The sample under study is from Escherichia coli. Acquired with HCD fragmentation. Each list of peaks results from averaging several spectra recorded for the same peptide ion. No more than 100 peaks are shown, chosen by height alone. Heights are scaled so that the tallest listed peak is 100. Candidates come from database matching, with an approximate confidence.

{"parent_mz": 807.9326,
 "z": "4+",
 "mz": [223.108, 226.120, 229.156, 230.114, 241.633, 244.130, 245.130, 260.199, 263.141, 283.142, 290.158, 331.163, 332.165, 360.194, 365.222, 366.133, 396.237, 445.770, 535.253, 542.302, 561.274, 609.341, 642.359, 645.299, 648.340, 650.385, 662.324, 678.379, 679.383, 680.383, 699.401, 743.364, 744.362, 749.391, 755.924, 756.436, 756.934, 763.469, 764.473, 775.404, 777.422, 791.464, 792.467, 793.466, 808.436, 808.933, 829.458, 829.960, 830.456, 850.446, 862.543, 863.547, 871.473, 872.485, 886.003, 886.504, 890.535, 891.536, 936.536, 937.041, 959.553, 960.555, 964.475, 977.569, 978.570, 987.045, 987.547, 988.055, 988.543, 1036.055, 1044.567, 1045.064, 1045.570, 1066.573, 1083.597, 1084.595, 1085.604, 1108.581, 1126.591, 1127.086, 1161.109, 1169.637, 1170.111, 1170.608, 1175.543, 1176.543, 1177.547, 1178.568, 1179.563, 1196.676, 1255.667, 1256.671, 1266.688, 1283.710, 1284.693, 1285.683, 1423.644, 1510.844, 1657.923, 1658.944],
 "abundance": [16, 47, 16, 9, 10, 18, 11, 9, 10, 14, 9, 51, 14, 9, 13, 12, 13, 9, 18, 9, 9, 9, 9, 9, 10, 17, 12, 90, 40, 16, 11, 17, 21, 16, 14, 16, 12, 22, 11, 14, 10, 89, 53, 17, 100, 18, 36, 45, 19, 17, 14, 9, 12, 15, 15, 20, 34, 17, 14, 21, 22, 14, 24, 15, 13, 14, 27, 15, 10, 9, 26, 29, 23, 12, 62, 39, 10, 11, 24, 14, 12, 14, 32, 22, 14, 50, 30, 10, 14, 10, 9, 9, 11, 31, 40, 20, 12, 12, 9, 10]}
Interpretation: RPMPPVIVSYDTTLFN[Deamidated]LSLPNNRNDLLK
Chance of being right: 99%
Bonds covered: 14 of 27
From protein: Protein YhjJ (yhjJ, P37648)
Location: 109-136
Protein's organism: Escherichia coli
Assigned peaks:
* 260.20 = y2
* 872.49 = y7
* 1083.60 = y9
* 542.30 = y9(2+)
* 1196.68 = y10
* 1283.71 = y11
* 642.36 = y11(2+)
* 829.96 = y14(2+)
* 886.50 = y15(2+)
* 987.55 = y17(2+)
* 1126.59 = y19(2+)
* 1170.11 = y20(2+)
* 241.63 = b4(2+)
* 290.16 = b5(2+)
* 678.38 = b6
* 791.46 = b7
* 396.24 = b7(2+)
* 890.54 = b8
* 445.77 = b8(2+)
* 977.57 = b9
* 1255.67 = b11
* 1066.57 = y9-NH3
* 1266.69 = y11-NH3
* 1036.06 = y18-H2O(2+)
* 1161.11 = y20-H2O(2+)
* 959.55 = b9-H2O
* 777.42 = b14-NH3(2+)
* 850.45 = b15-H2O(2+)
* 650.39 = a6
* 763.47 = a7
* 862.54 = a8
* 366.13 = int SYD
* 679.38 = b6 13C
* 680.38 = b6 13C2
* 764.47 = a7 13C
* 792.47 = b7 13C
* 793.47 = b7 13C2
* 830.46 = y14(2+) 13C
* 863.55 = a8 13C
* 891.54 = b8 13C
* 960.56 = b9-H2O 13C
* 978.57 = b9 13C
* 988.06 = y17(2+) 13C
* 988.54 = y17(2+) 13C2
* 1084.60 = y9 13C
* 1085.60 = y9 13C2
* 1127.09 = y19(2+) 13C
* 1170.61 = y20(2+) 13C
* 1256.67 = b11 13C
* 1284.69 = y11 13C
* 1285.68 = y11 13C2